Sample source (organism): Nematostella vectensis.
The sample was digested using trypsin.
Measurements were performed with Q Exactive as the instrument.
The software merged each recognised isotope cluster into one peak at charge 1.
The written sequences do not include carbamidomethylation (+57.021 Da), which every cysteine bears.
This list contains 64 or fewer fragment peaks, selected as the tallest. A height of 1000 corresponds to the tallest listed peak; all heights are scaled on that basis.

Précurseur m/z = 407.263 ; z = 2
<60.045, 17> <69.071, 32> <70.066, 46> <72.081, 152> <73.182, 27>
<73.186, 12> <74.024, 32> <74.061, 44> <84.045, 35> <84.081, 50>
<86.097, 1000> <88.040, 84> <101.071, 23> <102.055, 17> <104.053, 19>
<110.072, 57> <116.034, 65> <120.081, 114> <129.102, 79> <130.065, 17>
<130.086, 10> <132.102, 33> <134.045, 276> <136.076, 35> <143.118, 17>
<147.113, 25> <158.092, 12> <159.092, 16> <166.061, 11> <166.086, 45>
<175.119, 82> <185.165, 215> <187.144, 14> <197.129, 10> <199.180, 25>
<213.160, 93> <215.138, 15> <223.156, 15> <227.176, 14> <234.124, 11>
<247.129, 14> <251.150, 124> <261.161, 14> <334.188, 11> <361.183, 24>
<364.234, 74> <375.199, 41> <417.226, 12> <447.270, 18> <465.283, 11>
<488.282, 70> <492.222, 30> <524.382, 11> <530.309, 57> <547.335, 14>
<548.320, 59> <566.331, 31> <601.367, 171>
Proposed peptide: VLLLGGNK
Probability correct: 60%
Could also be: VILLAER - 5%
Different peptides fit this precursor.
Measured neutral mass: 812.511 Da
Assigned peaks (best match):
<60.045, 17>[unassigned] <69.071, 32>[unassigned] <70.066, 46>[unassigned] <72.081, 152>[immonium V] <73.182, 27>[unassigned]
<73.186, 12>[unassigned] <74.024, 32>[unassigned] <74.061, 44>[unassigned] <84.045, 35>[unassigned] <84.081, 50>[immonium K-NH3]
<86.097, 1000>[immonium L/I] <88.040, 84>[unassigned] <101.071, 23>[unassigned] <102.055, 17>[unassigned] <104.053, 19>[unassigned]
<110.072, 57>[unassigned] <116.034, 65>[unassigned] <120.081, 114>[unassigned] <129.102, 79>[y1-H2O] <130.065, 17>[unassigned]
<130.086, 10>[y1-NH3] <132.102, 33>[unassigned] <134.045, 276>[unassigned] <136.076, 35>[unassigned] <143.118, 17>[unassigned]
<147.113, 25>[y1] <158.092, 12>[unassigned] <159.092, 16>[unassigned] <166.061, 11>[unassigned] <166.086, 45>[unassigned]
<175.119, 82>[unassigned] <185.165, 215>[a2] <187.144, 14>[unassigned] <197.129, 10>[unassigned] <199.180, 25>[internal LL-CO]
<213.160, 93>[b2] <215.138, 15>[unassigned] <223.156, 15>[unassigned] <227.176, 14>[internal LL] <234.124, 11>[unassigned]
<247.129, 14>[unassigned] <251.150, 124>[unassigned] <261.161, 14>[unassigned] <334.188, 11>[unassigned] <361.183, 24>[unassigned]
<364.234, 74>[unassigned] <375.199, 41>[y4] <417.226, 12>[unassigned] <447.270, 18>[unassigned] <465.283, 11>[unassigned]
<488.282, 70>[y5] <492.222, 30>[unassigned] <524.382, 11>[unassigned] <530.309, 57>[unassigned] <547.335, 14>[unassigned]
<548.320, 59>[unassigned] <566.331, 31>[unassigned] <601.367, 171>[y6]